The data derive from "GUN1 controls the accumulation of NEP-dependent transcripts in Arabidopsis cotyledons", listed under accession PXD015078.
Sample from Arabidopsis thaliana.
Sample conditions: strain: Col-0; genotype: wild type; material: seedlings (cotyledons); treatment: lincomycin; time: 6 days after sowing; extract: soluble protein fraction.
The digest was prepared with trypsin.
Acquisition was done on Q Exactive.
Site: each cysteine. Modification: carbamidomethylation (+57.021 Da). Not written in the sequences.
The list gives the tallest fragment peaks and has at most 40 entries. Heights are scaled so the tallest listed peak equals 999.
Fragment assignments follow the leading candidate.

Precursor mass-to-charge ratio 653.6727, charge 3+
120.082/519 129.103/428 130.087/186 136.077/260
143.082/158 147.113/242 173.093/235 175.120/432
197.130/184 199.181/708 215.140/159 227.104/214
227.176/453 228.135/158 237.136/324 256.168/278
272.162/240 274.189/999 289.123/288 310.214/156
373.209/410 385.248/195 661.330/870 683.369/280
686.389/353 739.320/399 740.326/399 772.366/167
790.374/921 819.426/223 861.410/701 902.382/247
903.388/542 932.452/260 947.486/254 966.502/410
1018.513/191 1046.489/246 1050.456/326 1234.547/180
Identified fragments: 175.12 y1; 274.19 y2; 661.33 y6; 790.37 y7; 861.41 y8; 932.45 y9; 1046.49 y10; 1234.55 y12; 227.18 b2; 772.37 y7-H2O; 310.21 b3-H2O; 199.18 a2; 143.08 internal-AA; 173.09 internal-TA; 197.13 internal-LT-H2O; 215.14 internal-LT; 228.14 internal-VQ; 272.16 internal-TAV; 385.25 internal-LTAV
Ranking: {"ILTAVVQGMNAAEGNTDVR": "firm"}
Chemical formula: C81H139N25O29S
Theoretical neutral mass: 1957.9891 Da
Intensity explained: 52%
Bond coverage: 9 of 18
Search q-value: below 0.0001
From protein: Importin subunit beta-1 (KPNB1, Q9FJD4)
Residues: 175-193
Neutral mass: 1957.996 Da
Order taken from the database: T3-Q7, G8-M9, G14-D17